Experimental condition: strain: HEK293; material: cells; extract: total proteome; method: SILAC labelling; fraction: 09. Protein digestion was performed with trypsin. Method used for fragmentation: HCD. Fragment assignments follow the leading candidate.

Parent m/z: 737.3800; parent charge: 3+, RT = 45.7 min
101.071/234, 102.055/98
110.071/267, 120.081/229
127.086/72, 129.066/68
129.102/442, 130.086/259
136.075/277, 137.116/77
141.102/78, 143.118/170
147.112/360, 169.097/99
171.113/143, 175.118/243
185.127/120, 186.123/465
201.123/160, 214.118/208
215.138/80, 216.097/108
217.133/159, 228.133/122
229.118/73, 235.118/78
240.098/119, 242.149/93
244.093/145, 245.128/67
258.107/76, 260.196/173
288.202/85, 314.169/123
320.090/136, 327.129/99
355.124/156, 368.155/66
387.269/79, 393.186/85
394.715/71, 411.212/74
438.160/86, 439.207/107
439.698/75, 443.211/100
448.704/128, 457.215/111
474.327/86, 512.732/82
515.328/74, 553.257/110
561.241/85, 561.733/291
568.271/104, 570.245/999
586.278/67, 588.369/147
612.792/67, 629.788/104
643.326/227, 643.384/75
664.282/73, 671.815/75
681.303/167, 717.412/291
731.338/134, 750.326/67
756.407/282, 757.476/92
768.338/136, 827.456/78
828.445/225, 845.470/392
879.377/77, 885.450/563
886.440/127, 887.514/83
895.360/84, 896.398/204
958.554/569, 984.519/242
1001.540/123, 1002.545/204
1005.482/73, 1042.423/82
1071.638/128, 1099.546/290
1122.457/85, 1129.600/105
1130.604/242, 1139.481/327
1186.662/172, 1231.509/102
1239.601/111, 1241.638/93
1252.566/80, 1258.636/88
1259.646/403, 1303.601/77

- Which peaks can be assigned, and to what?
  147.112: y1 +K, 260.196: y2 +L, 474.327: y4 +TI, 588.369: y5 +N, 717.412: y6 +E, 845.470: y7 +Q, 958.554: y8 +L, 1071.638: y9 +I, 1186.662: y10 +D, 245.128: b2 +PF, 439.207: b4 +GH, 681.303: b6 +NQ, 768.338: b7 +S, 896.398: b8 +Q, 448.704: b8++, 512.732: b9++ +Q, 1139.481: b10 +D, 570.245: b10++, 1252.566: b11 +I, 129.102: y1-H2O, 130.086: y1-NH3, 827.456: y7-H2O, 828.445: y7-NH3, 756.407: y13-H2O++, 664.282: b6-NH3, 750.326: b7-H2O, 879.377: b8-NH3, 439.698: b8-H2O++, 1122.457: b10-NH3, 561.241: b10-H2O++, 561.733: b10-NH3++, 217.133: a2, 411.212: a4, 201.123: internal DI-CO, 215.138: internal TI, 216.097: internal QS, 229.118: internal DI, 240.098: internal QE-H2O, 242.149: internal LQ, 244.093: internal QD, 258.107: internal QE, 101.071: imm. Q, 102.055: imm. E, 110.071: imm. H, 120.081: imm. F

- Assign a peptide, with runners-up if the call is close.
  PFGHNQSQQDILQENTILK
How sure: 90%

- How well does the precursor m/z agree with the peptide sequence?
  The deviation from the calculated m/z of 737.3782 is +2.5 ppm.